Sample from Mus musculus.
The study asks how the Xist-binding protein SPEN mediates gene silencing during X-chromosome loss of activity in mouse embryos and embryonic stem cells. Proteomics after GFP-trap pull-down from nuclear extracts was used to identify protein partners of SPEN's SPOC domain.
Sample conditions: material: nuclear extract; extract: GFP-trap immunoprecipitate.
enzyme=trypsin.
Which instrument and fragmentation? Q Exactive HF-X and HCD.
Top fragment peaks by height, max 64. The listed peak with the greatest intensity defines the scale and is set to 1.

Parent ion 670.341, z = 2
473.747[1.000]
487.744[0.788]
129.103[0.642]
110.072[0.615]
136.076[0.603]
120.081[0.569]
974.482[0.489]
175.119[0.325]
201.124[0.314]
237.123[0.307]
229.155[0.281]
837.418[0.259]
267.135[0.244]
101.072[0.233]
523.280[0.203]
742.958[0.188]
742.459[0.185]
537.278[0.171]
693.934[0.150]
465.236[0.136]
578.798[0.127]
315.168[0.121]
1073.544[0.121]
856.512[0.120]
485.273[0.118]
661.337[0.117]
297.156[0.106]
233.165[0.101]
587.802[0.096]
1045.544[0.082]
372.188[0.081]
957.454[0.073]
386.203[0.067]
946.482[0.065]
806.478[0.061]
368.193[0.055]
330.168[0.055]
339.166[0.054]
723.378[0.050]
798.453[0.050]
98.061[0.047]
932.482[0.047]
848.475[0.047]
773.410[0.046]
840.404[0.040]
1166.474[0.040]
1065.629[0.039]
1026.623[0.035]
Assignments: [(267.135, "y2 +TF"), (773.410, "y6"), (339.166, "b3 +(pyro)-QIN"), (723.378, "b6 +DIR"), (837.418, "b7 +N"), (974.482, "b8 +H"), (487.744, "b8^2"), (1073.544, "b9 +V"), (537.278, "b9^2"), (587.802, "b10^2 +T"), (957.454, "b8-NH3"), (578.798, "b10-H2O^2"), (946.482, "a8"), (661.337, "parent-H2O^2"), (101.072, "Q immonium"), (110.072, "H immonium"), (120.081, "F immonium")]
Sequence: (pyro)-QINDIRNHVTF, probability 0.99
PTMs: cyclisation to pyroglutamate on the N-terminus; Elemental formula: C59H90N18O18; Monoisotopic mass: 1338.6680 Da; Share of listed intensity explained: 42%; Cleavages seen: 7 of 10; Source protein: Nuclear pore complex protein Nup88 (Nup88, Q8CEC0); Observed mass: 1338.667 Da